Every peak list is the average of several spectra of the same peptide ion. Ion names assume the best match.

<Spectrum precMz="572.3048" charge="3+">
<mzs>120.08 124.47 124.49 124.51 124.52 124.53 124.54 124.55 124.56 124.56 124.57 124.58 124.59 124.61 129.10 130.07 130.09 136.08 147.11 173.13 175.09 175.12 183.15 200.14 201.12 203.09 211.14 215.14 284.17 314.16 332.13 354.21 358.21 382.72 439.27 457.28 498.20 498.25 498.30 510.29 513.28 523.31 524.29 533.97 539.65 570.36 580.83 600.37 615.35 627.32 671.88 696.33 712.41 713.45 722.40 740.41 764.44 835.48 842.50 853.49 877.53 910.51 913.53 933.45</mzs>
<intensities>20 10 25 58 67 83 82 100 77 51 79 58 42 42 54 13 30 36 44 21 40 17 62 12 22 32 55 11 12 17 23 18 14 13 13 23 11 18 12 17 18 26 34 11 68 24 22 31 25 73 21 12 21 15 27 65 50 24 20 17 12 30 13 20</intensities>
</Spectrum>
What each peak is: 147.11 = y1 +K | 513.28 = b4 | 627.32 = b5 +N | 314.16 = b5^2 | 740.41 = b6 +L | 853.49 = b7 +I | 910.51 = b8 +G | 524.29 = b9^2 +H | 580.83 = b10^2 +L | 129.10 = y1-H2O | 130.09 = y1-NH3 | 358.21 = y3-H3PO4 | 457.28 = y4-H3PO4 | 570.36 = y5-H3PO4 | 354.21 = y6-H3PO4^2 | 764.44 = y7-H3PO4 | 382.72 = y7-H3PO4^2 | 877.53 = y8-H3PO4 | 439.27 = y8-H3PO4^2 | 120.08 = b2-NH3^2 | 722.40 = b6-H2O | 835.48 = b7-H2O | 671.88 = b12-H3PO4^2 | 712.41 = a6 | 539.65 = parent-H3PO4^3
Top candidate: RVQENLIGHLVT(ph)QK (confidence 99%)
Mods: phosphorylation on T12; Elemental formula: C71H124N23O24P; Backbone bonds with an ion: 8 of 13; From protein: Protein Syd (syd, P0A8U0); Location: 111-124

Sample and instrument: The analysed material came from Escherichia coli. The fragments were produced by HCD.